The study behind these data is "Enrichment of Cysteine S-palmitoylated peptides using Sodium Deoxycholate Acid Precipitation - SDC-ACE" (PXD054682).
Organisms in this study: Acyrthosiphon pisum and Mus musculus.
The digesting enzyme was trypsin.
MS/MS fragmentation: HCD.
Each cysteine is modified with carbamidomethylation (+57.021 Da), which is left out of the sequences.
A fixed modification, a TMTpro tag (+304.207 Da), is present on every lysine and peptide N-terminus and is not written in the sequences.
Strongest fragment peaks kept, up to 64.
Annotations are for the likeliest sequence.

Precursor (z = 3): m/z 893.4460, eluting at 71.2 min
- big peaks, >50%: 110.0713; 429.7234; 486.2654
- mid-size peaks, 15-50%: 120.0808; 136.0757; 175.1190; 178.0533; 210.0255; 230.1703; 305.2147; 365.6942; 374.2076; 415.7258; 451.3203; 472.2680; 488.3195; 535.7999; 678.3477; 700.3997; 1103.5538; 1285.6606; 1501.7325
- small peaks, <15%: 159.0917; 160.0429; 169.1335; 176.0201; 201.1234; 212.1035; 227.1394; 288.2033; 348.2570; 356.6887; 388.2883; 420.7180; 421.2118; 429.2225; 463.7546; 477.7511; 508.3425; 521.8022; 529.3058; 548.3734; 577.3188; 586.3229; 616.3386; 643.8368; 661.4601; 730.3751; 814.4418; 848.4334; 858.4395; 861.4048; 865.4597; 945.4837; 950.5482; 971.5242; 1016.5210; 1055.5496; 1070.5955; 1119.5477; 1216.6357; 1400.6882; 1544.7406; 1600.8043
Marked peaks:
* 175.1190 = y1
* 288.2033 = y2
* 488.3195 = y4
* 700.3997 = y6
* 814.4418 = y7
* 1119.5477 = y10
* 529.3058 = b2
* 616.3386 = b3
* 730.3751 = b4
* 365.6942 = b4^2
* 858.4395 = b5
* 429.7234 = b5^2
* 971.5242 = b6
* 486.2654 = b6^2
* 1070.5955 = b7
* 535.7999 = b7^2
* 586.3229 = b8^2
* 643.8368 = b9^2
* 1055.5496 = y10-64
* 1544.7406 = y14-64
* 356.6887 = b4-18^2
* 420.7180 = b5-18^2
* 421.2118 = b5-17^2
* 477.7511 = b6-17^2
* 577.3188 = b8-18^2
* 201.1234 = internal-VT
* 212.1035 = internal-NP
* 110.0713 = Imm-H
* 305.2147 = cleaved tag
Top candidate: SHSNQLVTDCISAM[Oxidation]NPDTVLR 99%
Mods: oxidation on M14
Theoretical neutral mass: 2677.3124 Da
Matched intensity: 53%
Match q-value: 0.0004
Source protein: 3'(2'),5'-bisphosphate nucleotidase 1 (Bpnt1, Q9Z0S1)
Position in protein: 197-217
Organism: Mus musculus
Neutral mass: 2677.316 Da